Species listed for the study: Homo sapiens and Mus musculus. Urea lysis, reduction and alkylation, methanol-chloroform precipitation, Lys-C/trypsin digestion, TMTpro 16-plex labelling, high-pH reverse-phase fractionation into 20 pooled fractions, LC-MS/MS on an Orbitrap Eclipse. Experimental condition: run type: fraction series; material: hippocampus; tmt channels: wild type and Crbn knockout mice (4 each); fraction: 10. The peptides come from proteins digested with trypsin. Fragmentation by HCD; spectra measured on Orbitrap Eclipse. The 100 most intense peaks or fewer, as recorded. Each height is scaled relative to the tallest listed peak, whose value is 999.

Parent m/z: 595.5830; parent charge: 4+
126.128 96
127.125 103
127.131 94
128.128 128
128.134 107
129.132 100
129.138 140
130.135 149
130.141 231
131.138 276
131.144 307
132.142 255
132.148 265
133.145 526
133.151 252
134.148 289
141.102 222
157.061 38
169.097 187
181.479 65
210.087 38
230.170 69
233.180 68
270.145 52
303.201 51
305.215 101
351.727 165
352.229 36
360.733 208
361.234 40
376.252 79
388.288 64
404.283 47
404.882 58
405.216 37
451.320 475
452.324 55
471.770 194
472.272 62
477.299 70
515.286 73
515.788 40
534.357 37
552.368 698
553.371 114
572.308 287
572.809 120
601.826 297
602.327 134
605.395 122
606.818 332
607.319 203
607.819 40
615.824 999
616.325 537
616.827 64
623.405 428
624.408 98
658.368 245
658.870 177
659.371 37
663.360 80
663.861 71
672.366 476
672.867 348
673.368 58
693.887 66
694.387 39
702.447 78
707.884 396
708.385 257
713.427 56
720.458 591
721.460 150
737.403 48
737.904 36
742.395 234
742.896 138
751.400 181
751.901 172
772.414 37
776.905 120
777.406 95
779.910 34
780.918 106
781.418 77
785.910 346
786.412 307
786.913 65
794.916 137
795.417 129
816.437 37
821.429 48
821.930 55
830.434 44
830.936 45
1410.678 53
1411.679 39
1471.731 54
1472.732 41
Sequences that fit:
1) (+304.21)-ATPRPDSNSLASSAPATK(+304.21) 99%
PTMs: a TMTpro tag on the N-terminus and a TMTpro tag on K18 | Chemical formula: C89[13C]14H173N25[15N]4O34 | Error: -0.9 ppm | Species: Mus musculus | Stretches of unproven order: P3-P5
Fragment ions: tag reporter 126.128; tag reporter 127.125; tag reporter 127.131; tag reporter 128.128; tag reporter 128.134; tag reporter 129.132; tag reporter 129.138; tag reporter 130.135; tag reporter 130.141; tag reporter 131.138; tag reporter 131.144; tag reporter 132.142; tag reporter 132.148; tag reporter 133.145; tag reporter 133.151; tag reporter 134.148; int AP-CO 141.102; int AP 169.097; int PAT 270.145; y3-H2O 2+ 303.201; cleaved tag 305.215; y4-H2O 2+ 351.727; y4-H2O 2+ 13C 352.229; y4 2+ 360.733; y4 2+ 13C 361.234; b1 376.252; y1 451.320; y1 13C 452.324; b6 2+ 471.770; b6 2+ 13C 472.272; b2 477.299; b7 2+ 515.286; b7 2+ 13C 515.788; y2-H2O 534.357; y2 552.368; y2 13C 553.371; b8 2+ 572.308; b8 2+ 13C 572.809; y3-H2O 605.395; b9-H2O 2+ 606.818; b9-H2O 2+ 13C 607.319; b9-H2O 2+ 13C2 607.819; b9 2+ 615.824; b9 2+ 13C 616.325; b9 2+ 13C2 616.827; y3 623.405; y3 13C 624.408; b10-H2O 2+ 663.360; b10-H2O 2+ 13C 663.861; b10 2+ 672.366; b10 2+ 13C 672.867; b10 2+ 13C2 673.368; y4-H2O 702.447; b11 2+ 707.884; b11 2+ 13C 708.385; b4-NH3 713.427; y4 720.458; y4 13C 721.460; b12-H2O 2+ 742.395; b12-H2O 2+ 13C 742.896; b12 2+ 751.400; b12 2+ 13C 751.901; y13 2+ 776.905; y13 2+ 13C 777.406; b13-H2O 2+ 785.910; b13-H2O 2+ 13C 786.412; b13-H2O 2+ 13C2 786.913; b13 2+ 794.916; b13 2+ 13C 795.417; y14-H2O 2+ 816.437; b14-H2O 2+ 821.429; b14-H2O 2+ 13C 821.930; b14 2+ 830.434; b14 2+ 13C 830.936